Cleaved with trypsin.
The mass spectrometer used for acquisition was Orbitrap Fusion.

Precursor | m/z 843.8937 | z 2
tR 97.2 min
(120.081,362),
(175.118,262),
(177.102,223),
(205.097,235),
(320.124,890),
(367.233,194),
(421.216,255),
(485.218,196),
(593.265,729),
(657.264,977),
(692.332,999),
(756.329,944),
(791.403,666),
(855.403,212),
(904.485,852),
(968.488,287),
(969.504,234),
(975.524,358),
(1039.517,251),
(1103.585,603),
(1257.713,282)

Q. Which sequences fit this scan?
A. GFDAEQALVVGDYM[+15.9949]R
Certainty: 0.99

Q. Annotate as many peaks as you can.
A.
immonium F	120.081
y1	175.118
a2	177.102
b2	205.097
b3	320.124
y3-CH4SO	421.216
y3	485.218
y5-CH4SO	593.265
y5	657.264
y6-CH4SO	692.332
y6	756.329
y7-CH4SO	791.403
y7	855.403
y8-CH4SO	904.485
y8	968.488
y9-CH4SO	975.524
y9	1039.517
y10-CH4SO	1103.585